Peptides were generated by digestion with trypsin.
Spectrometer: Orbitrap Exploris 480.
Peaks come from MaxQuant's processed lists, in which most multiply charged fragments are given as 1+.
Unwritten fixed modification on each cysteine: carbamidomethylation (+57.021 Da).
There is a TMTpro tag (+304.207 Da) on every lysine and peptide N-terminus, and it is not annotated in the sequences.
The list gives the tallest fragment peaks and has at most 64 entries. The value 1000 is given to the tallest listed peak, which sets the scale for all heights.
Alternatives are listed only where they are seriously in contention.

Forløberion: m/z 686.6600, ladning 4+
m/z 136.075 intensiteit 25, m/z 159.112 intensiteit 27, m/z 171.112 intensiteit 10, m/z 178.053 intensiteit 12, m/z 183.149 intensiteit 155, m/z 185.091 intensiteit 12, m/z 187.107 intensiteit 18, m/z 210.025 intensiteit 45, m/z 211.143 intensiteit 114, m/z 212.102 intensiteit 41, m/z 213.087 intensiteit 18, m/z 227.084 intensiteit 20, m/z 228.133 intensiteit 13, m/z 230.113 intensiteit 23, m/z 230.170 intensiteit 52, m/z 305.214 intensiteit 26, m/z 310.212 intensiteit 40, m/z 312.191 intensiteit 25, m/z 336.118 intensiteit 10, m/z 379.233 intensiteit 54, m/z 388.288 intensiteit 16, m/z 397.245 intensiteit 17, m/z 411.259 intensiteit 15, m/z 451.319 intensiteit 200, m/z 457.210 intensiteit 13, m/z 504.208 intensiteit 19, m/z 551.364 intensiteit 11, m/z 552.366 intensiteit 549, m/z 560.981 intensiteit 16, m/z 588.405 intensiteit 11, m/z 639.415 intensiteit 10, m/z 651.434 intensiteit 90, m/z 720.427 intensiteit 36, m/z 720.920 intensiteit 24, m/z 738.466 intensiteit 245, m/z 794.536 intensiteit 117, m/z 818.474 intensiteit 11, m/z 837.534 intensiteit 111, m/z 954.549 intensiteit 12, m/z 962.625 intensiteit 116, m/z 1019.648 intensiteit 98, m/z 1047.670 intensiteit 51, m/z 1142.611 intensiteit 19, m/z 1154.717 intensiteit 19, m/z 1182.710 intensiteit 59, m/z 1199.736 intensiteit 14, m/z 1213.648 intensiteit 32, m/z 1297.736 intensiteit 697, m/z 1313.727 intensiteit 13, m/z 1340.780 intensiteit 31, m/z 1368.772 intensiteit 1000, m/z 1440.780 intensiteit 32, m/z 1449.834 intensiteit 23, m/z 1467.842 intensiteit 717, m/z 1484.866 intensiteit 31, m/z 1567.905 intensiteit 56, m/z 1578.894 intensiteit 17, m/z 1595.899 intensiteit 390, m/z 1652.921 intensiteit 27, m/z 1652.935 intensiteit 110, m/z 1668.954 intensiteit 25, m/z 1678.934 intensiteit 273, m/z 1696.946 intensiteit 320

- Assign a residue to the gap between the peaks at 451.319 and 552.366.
  Observed difference: 101.047. Matching residue: threonine (T). Residue mass: 101.048.

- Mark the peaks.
  451.319 (y1 +K), 552.366 (y2 +T), 651.434 (y3 +V), 738.466 (y4 +S), 837.534 (y5 +V), 1047.670 (y7 +PI), 794.536 (b2 +GK), 962.625 (b4 +PA), 1019.648 (b5 +G), 1182.710 (b6 +Y), 1297.736 (b7 +D), 1368.772 (b8 +A), 1467.842 (b9 +V), 1595.899 (b10 +Q), 1696.946 (b11 +T), 1449.834 (b9-H2O), 1678.934 (b11-H2O), 1154.717 (a6), 1340.780 (a8), 1567.905 (a10), 1668.954 (a11), 159.112 (int(VS-CO)), 171.112 (int(AV)), 183.149 (int(PI-CO)), 187.107 (int(VS)), 211.143 (int(PI)), 212.102 (int(QT-H2O)), 228.133 (int(VQ)), 230.113 (int(QT)), 310.212 (int(PIV)), 312.191 (int(TPI)), 336.118 (int(GYD)), 397.245 (int(PIVS)), 411.259 (int(TPIV)), 504.208 (int(PAGYD)), 136.075 (Imm-Y), 305.214 (cleaved tag)

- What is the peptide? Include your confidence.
  GKPAGYDAVQTPIVSVTK (99%)

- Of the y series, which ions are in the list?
  y1, y2, y3, y4, y5 and y7.

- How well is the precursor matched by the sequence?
  With a calculated m/z of 686.6598, the error comes to +0.3 ppm.

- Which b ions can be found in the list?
  b2, b4, b5, b6, b7, b8, b9, b10 and b11.

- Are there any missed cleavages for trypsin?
  Missed sites: 0.